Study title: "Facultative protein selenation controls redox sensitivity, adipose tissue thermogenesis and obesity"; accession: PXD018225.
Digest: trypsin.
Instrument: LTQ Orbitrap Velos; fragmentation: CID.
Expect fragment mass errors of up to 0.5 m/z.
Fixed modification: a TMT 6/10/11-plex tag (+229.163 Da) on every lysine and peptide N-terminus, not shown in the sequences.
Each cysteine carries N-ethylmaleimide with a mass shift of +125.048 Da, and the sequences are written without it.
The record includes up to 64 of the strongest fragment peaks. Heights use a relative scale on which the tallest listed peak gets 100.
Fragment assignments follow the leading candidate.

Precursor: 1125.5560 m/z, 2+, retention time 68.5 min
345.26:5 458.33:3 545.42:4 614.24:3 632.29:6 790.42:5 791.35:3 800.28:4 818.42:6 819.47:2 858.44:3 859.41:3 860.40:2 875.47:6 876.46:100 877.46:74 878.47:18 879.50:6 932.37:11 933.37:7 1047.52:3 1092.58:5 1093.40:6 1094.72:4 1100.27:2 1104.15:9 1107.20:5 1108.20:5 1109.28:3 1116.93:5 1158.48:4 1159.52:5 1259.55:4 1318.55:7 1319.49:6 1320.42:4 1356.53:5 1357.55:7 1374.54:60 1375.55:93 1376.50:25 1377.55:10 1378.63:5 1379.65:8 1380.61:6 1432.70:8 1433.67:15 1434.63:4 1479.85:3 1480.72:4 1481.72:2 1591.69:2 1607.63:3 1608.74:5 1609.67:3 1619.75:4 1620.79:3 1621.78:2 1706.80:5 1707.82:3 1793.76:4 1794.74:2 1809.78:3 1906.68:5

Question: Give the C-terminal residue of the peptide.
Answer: Arginine, R.

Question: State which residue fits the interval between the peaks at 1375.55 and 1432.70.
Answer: A difference of 57.15 is observed; it matches glycine (G), residue mass 57.02.

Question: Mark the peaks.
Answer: 345.26 b1, 458.33 b2, 545.42 b3, 614.24 b4-H2O, 632.29 b4, 790.42 a5, 800.28 b5-H2O, 818.42 b5, 819.47 b5 isotope, 859.41 y8-NH3, 875.47 b6, 876.46 y8, 932.37 b7, 933.37 b7 isotope, 1092.58 y10, 1158.48 b9, 1259.55 b10, 1318.55 y12, 1319.49 y12 isotope, 1356.53 b11-H2O, 1374.54 b11, 1375.55 y13, 1376.50 y13 isotope, 1432.70 y14

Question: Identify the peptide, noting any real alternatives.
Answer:
1) DLSSWGGPETDPASTMTLR (99%)